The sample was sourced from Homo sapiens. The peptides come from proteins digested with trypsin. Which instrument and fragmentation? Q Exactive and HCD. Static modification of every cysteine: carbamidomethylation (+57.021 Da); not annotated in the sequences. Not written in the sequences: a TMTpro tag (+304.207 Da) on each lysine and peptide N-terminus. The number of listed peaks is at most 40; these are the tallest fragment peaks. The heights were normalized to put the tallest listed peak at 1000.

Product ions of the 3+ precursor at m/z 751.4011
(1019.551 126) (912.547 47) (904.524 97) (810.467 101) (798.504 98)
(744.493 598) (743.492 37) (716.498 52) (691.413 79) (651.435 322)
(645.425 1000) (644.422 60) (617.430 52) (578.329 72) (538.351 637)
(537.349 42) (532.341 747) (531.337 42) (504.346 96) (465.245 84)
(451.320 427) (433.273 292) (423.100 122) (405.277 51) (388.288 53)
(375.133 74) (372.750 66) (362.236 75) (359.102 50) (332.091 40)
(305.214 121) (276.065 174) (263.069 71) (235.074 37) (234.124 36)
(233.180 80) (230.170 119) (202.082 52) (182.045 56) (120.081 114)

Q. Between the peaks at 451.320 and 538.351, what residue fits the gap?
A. The step is 87.031; serine (S) has residue mass 87.032 and matches it.

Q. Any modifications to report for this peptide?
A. Reportable modification: yes; oxidation on M8.

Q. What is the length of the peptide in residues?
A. 15 residues long.

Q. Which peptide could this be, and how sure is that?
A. {"GAVLVCDM[Oxidation]SSNFLSK": "very high"}

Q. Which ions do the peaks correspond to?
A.
immonium F 120.081
internal SN 202.082
internal M[Oxidation]S 235.074
internal DM[Oxidation] 263.069
internal CD 276.065
cleaved tag 305.214
b1 362.236
internal VCD 375.133
a2 405.277
internal CDM[Oxidation] 423.100
b2 433.273
y1 451.320
a3 504.346
b3 532.341
y2 538.351
a4 617.430
b4 645.425
y3 651.435
a5 716.498
b5 744.493
y4 798.504
b6 904.524
y5 912.547
b7 1019.551